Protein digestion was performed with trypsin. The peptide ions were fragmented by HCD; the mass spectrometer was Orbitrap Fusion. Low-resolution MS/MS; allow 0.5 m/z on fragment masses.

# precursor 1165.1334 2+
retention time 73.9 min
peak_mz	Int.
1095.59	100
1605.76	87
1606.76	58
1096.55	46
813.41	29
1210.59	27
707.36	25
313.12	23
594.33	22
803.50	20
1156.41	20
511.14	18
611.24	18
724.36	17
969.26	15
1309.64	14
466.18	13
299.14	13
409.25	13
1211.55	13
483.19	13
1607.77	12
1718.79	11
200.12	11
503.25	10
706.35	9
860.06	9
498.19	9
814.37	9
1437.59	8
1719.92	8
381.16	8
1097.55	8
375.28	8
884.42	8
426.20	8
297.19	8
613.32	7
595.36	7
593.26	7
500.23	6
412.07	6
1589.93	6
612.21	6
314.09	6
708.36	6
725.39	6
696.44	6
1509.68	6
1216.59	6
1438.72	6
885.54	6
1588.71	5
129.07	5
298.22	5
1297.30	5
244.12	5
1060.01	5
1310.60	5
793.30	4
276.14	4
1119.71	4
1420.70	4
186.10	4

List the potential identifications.
QALLGQLPAQVDPNAPNVQVTR
Reliability: 0.99

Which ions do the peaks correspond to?
276.14 is y2 +TR, 375.28 is y3 +V, 503.25 is y4 +Q, 813.41 is y7 +PNV, 884.42 is y8 +A, 1095.59 is y10 +PN, 1210.59 is y11 +D, 1309.64 is y12 +V, 1437.59 is y13 +Q, 1605.76 is y15 +PA, 1718.79 is y16 +L, 860.06 is y16²⁺, 200.12 is b2 +QA, 313.12 is b3 +L, 426.20 is b4 +L, 483.19 is b5 +G, 611.24 is b6 +Q, 724.36 is b7 +L, 1119.71 is b11, 1420.70 is y13-NH3, 1588.71 is y15-NH3, 409.25 is b4-NH3, 466.18 is b5-NH3, 593.26 is b6-H2O, 594.33 is b6-NH3, 706.35 is b7-H2O, 707.36 is b7-NH3, 1216.59 is b12-H2O, 696.44 is a7, 793.30 is a8, 803.50 is b8-H2O or y15²⁺, 1156.41 is prec-H2O²⁺, 595.36 is b6-NH3 M+1, 612.21 is b6 M+1, 708.36 is b7-NH3 M+1, 725.39 is b7 M+1, 814.37 is y7 M+1, 885.54 is y8 M+1, 1096.55 is y10 M+1, 1211.55 is y11 M+1, 1310.60 is y12 M+1, 1438.72 is y13 M+1, 1606.76 is y15 M+1, 1719.92 is y16 M+1

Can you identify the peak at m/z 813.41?
The ion y7 gives the peak at m/z 813.41; it corresponds to the last 7 residues (PNVQVTR), charge 1+.

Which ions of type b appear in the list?
b2, b3, b4, b5, b6, b7 and b11.

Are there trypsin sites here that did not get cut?
The peptide contains none.

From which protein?
Rho GDP dissociation inhibitor (GDI) gamma L homeolog isoform X1 (arhgdig.L, A0A8J0TTL3), residues 81 to 102; it is shared, with other genes numbering 2.